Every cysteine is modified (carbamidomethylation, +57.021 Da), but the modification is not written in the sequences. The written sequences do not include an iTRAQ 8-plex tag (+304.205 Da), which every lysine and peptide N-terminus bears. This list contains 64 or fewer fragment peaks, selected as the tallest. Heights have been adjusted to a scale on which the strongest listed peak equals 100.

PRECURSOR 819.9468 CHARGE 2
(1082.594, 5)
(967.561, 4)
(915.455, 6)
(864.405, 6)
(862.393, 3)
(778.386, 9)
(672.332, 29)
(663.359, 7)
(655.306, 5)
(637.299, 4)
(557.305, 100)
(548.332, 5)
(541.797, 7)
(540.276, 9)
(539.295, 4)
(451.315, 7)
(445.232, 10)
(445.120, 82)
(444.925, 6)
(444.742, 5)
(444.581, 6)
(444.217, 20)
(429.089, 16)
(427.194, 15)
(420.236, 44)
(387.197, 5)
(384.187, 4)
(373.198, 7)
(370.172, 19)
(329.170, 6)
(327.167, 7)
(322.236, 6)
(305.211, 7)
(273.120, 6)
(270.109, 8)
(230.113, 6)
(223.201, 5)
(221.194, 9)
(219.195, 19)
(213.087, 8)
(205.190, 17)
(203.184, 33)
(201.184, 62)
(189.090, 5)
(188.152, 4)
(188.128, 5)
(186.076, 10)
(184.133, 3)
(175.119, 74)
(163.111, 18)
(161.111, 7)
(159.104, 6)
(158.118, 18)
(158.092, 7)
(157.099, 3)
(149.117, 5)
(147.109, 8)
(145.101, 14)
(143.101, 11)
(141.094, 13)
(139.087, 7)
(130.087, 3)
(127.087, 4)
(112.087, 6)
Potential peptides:
1. DKDDLGPDR [99%]
PTMs: only the fixed ones; Chemical formula: C55[13C]14H115N19[15N]2O24; Monoisotopic mass: 1637.8834 Da; Bond coverage: 6 of 8; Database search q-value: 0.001; From protein: GTPase activating protein and VPS9 domains 1 (Gapvd1, D4A022)
Interpreted peaks: 557.305 -> y5, 175.119 -> y1, 420.236 -> b1, 672.332 -> y6, 444.217 -> y4, 370.172 -> y3-NH3, 427.194 -> y4-NH3, 540.276 -> y5-NH3, 213.087 -> internal PD, 270.109 -> internal GPD, 663.359 -> internal KDD, 158.092 -> y1-NH3, 541.797 -> b4(2+), 305.211 -> whole tag, 273.120 -> y2-NH3, 112.087 -> imm R-NH3, 387.197 -> y3, 655.306 -> y6-NH3, 1082.594 -> b4, 548.332 -> internal KD, 539.295 -> y5-H2O, 967.561 -> b3

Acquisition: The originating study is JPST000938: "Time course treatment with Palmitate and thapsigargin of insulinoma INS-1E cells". organism=Rattus rattus. Proteolytic enzyme: trypsin. The measurements used LTQ Orbitrap Velos as the mass spectrometer and HCD for fragmentation.